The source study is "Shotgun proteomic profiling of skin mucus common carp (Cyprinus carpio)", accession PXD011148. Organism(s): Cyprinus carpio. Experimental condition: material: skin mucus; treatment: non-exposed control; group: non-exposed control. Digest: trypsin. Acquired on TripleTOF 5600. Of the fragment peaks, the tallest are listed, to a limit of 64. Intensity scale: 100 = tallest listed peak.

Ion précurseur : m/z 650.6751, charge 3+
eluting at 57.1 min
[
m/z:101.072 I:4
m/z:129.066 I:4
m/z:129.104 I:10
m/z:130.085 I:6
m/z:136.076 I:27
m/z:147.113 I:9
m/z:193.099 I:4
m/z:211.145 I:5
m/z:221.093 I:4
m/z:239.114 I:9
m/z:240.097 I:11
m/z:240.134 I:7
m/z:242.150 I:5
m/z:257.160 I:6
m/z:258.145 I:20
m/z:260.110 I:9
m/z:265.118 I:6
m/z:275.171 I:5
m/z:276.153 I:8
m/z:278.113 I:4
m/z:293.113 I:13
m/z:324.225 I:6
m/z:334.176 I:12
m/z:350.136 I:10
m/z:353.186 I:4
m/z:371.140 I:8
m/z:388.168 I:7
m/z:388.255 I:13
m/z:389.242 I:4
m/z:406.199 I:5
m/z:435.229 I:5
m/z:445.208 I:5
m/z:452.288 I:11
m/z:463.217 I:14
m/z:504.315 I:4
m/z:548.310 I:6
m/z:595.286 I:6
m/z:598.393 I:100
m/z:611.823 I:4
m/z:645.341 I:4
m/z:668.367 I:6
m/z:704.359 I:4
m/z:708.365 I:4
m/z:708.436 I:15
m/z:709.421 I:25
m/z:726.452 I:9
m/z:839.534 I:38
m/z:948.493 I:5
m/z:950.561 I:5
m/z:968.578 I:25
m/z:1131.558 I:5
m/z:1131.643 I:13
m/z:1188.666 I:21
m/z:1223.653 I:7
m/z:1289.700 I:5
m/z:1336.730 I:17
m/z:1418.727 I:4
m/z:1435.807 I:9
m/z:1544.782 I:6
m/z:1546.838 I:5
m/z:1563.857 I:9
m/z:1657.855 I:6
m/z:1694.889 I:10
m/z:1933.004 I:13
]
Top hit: QQMQVLNDRLATYLEK (prob. 0.90)
PTMs: none
Calculated mass: 1949.0040 Da
Precursor error: -0.3 ppm
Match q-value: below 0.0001
Residues the ladder does not order: Q1-M3, Q4-V5, N7-Y13
Fragment matches: 147.113 y1, 276.153 y2, 389.242 y3, 611.823 y10(2+), 668.367 y11(2+), 388.168 b3, 129.104 y1-18, 130.085 y1-17, 258.145 y2-18, 239.114 b2-18, 240.097 b2-17, 371.140 b3-17, 1544.782 b13-17, 1657.855 b14-17, 101.072 a1, 406.199 int. YLE, 136.076 imm. Y
Probably mixed in: LGYELQPLLQK [z=2] - 275.171 y2, 334.176 b3, 388.255 y3, 463.217 b4, 598.393 y5, 704.359 b6, 726.452 y6, 839.534 y7, 968.578 y8, 1131.643 y9, 1188.666 y10